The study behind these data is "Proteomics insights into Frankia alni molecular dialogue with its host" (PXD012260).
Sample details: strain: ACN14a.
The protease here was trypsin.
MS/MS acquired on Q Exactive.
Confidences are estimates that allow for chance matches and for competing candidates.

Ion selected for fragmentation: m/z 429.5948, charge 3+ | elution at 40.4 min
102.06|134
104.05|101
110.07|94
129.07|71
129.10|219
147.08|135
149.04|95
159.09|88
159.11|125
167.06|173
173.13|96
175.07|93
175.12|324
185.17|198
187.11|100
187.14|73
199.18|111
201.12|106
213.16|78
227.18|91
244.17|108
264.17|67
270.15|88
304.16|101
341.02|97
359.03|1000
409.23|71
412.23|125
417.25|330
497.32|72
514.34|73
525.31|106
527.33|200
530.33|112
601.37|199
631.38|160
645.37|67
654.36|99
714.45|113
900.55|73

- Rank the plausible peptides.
  SSLVSVLSAAKPK (99%)

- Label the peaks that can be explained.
  244.17 is y2, 514.34 is y5, 601.37 is y6, 714.45 is y7, 900.55 is y9, 175.07 is b2, 129.10 is y1-H2O, 270.15 is b3-H2O, 147.08 is a2
Probably mixed in: GRPTLETILER/3 at m/z 428.91, with 175.12 is y1, 304.16 is y2, 412.23 is b4, 417.25 is y3, 525.31 is b5, 530.33 is y4, 654.36 is b6